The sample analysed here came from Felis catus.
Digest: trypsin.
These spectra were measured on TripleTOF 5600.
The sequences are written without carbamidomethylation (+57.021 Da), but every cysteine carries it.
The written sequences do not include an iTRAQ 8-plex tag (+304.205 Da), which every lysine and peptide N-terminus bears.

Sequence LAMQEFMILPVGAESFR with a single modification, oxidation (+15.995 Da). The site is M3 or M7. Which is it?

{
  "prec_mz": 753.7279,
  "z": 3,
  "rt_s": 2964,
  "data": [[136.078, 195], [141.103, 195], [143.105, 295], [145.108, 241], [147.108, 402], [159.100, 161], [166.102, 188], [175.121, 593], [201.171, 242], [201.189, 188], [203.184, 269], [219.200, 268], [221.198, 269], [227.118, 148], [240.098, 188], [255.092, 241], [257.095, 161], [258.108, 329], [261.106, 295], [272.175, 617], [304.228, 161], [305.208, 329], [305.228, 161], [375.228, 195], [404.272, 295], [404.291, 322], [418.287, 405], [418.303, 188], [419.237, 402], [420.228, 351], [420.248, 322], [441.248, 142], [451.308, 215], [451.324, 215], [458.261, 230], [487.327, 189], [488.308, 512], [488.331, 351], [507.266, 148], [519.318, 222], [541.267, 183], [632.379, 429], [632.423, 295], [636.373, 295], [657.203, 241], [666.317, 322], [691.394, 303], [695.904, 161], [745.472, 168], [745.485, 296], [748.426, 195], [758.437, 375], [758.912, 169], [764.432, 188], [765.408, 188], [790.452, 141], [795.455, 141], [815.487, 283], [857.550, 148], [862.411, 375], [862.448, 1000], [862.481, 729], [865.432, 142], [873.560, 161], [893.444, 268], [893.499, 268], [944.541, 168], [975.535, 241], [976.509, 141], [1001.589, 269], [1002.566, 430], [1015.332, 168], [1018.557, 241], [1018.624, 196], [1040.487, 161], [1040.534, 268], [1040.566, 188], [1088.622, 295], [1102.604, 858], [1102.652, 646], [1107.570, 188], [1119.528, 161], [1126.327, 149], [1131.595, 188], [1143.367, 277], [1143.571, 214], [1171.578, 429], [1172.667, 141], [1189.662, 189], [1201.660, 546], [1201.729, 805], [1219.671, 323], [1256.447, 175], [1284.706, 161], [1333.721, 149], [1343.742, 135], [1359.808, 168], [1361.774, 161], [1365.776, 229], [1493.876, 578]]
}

The ions b3+ at 636.373, b6+ at 1040.534 and y11+ at 1219.671 fit M3 and not M7. The modification is on M3: LAM[Oxidation]QEFMILPVGAESFR.

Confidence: 0.99
Peak annotations: 862.448 -> y8+, 175.121 -> y1+, 1201.660 -> y11-H2O+, 1171.578 -> b7+, 1219.671 -> y11+, 666.317 -> y6+, 636.373 -> b3+, 1088.622 -> y10+, 1040.534 -> b6+, 975.535 -> y9+, 418.303 -> b1+, 764.432 -> b4+, 765.408 -> y7+